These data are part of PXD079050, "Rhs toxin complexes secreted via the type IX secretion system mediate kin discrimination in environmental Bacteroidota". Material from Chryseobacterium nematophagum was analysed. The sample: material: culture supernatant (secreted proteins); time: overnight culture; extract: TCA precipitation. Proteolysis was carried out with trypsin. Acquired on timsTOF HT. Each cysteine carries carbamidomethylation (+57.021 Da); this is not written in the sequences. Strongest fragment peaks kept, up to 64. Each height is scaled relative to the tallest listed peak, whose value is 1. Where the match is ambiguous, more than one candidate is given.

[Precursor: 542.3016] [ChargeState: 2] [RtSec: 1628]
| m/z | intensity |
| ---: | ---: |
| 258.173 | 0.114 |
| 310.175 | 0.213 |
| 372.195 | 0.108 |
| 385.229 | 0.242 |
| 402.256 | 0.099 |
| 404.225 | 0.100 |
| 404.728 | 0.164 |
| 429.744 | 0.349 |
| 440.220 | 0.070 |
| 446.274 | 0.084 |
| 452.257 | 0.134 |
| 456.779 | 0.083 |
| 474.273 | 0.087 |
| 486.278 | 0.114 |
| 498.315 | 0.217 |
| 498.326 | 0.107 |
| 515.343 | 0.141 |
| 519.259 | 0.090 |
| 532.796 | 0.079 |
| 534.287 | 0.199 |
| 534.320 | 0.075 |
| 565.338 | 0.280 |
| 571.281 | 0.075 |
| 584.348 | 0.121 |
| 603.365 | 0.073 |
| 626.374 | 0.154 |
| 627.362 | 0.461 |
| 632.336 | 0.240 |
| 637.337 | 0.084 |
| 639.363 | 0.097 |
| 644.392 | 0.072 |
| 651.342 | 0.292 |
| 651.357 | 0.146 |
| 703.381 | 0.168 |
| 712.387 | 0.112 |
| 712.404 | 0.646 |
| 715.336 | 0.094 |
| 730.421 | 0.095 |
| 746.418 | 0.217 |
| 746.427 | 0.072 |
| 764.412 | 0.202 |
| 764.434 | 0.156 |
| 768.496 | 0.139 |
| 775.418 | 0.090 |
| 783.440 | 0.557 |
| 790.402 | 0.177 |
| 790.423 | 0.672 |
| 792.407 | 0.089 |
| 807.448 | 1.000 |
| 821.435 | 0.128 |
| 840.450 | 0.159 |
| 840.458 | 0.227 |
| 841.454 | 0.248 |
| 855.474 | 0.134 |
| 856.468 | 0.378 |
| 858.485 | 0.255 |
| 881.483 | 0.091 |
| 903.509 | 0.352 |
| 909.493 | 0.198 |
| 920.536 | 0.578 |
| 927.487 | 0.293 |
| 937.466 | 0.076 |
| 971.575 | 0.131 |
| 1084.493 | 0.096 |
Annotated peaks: y2 = 310.18 | y4 = 452.26 | y5 = 565.34 | y6 = 712.40 | y7 = 783.44 | b5 = 519.26 | b6 = 632.34 | b7 = 703.38 | b9 = 937.47
Rank 1: GDKAFLAAYK
Certainty: 95%
Elemental formula: C51H78N12O14; Cleavages seen: 7 of 9; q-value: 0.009; Neutral mass: 1082.589 Da; Order not shown by the fragments: G1-K3
Likely also present: YLYEIARR, charge 2, m/z 542.30; its peaks: y3 = 402.26 | b3 = 440.22 | y4 = 515.34 | y6 = 807.45 | y7 = 920.54